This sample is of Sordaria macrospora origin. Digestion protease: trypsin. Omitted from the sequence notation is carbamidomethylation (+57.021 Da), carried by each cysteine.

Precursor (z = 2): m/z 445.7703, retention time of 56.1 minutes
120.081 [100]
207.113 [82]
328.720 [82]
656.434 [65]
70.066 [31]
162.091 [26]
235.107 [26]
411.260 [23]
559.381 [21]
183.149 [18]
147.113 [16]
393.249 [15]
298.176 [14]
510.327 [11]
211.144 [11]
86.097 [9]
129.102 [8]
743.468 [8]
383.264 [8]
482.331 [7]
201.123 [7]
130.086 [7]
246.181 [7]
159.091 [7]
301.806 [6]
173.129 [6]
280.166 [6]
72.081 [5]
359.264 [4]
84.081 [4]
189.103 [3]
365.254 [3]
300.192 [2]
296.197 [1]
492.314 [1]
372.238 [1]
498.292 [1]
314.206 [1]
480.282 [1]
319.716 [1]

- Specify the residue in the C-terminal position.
  K (lysine).

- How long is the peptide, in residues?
  Peptide length = 8 residues.

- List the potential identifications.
  FSPLSLVK - 0.99

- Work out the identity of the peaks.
  70.066 is imm. P, 72.081 is imm. V, 84.081 is imm. K-NH3, 86.097 is imm. L/I, 120.081 is imm. F, 129.102 is y1-H2O, 130.086 is y1-NH3, 147.113 is y1, 173.129 is internal-LS-CO, 183.149 is internal-PL-CO, 201.123 is internal-LS, 207.113 is a2, 211.144 is internal-PL, 235.107 is b2, 246.181 is y2, 280.166 is internal-SPL-H2O, 296.197 is internal-LSL-H2O, 298.176 is internal-SPL, 300.192 is internal-SLV, 314.206 is internal-LSL, 319.716 is y6-H2O²⁺, 328.720 is y6²⁺, 359.264 is y3, 372.238 is y7²⁺, 411.260 is internal-PLSL, 510.327 is internal-PLSLV, 559.381 is y5, 656.434 is y6, 743.468 is y7

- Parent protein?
  PLP-dependent transferase (SMACR_08048, A0A8S8ZRG2), residues 53 to 60.